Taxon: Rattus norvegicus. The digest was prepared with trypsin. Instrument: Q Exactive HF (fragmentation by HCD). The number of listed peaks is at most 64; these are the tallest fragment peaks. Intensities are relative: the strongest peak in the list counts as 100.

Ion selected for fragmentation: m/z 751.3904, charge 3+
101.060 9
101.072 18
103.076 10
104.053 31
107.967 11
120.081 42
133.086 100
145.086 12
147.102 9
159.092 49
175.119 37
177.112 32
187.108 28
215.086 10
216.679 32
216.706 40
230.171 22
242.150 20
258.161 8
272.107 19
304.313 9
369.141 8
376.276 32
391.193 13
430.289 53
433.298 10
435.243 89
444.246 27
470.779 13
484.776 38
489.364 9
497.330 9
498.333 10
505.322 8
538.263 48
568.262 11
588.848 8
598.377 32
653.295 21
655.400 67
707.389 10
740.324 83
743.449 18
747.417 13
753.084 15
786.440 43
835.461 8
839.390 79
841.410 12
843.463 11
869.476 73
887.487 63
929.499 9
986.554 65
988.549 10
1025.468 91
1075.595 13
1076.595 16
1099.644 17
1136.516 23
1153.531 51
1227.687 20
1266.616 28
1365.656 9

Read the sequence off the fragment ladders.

A neutral mass of 2251.149 Da follows from the precursor at m/z 751.3904 with charge 3+.

The y ladder begins at 19.018 (water plus a proton) and is read from the C-terminus:
y1 175.119: +156.101 = R
y3 391.193: +216.074 = a gap that fits D + T, or E + S (order open)
y4 538.263: +147.070 = F
y5 653.295: +115.032 = D
y6 740.324: +87.029 = S
y7 839.390: +99.066 = V
y8 1025.468: +186.078 = W
y9 1153.531: +128.063 = Q
y10 1266.616: +113.085 = L/I
From the last y ion up to MH+: 985.54 = a gap of unknown composition

b fragments, read from the N-terminus, starting with one proton (1.007):
b2 430.289: +429.282 = a gap that fits L/I + S, or T + V, after taking off the terminal +229.16 (order open)
b4 598.377: +168.088 = a gap that fits A + P (order open)
b5 655.400: +57.023 = G
b6 786.440: +131.040 = M
b7 887.487: +101.047 = T
b8 986.554: +99.067 = V
b9 1099.644: +113.090 = L/I
b10 1227.687: +128.043 = Q

Partial sequence: {429.282}{168.088}GMTVLQWVSDF{216.074}R. Any L could be I.

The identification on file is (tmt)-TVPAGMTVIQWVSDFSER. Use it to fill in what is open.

429.282 Da is (tmt)-TV, whose residues add up to 429.279.
168.088 Da is PA, whose residues add up to 168.090.
216.074 Da is SE, whose residues add up to 216.075.
The whole peptide comes to 2251.151 Da, against 2251.149 measured.

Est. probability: 0.99
Fragment annotation: 101.072: imm(Q), 104.053: imm(M), 120.081: imm(F), 159.092: imm(W), 175.119: y1, 187.108: VS internal, 230.171: tag ion, 242.150: IQ internal, 391.193: y3, 430.289: b2, 538.263: y4, 568.262: y9-H2O^2, 598.377: b4, 653.295: y5, 655.400: b5, 740.324: y6, 786.440: b6, 839.390: y7, 869.476: b7-H2O, 887.487: b7, 986.554: b8, 1025.468: y8, 1099.644: b9, 1136.516: y9-NH3, 1153.531: y9, 1227.687: b10, 1266.616: y10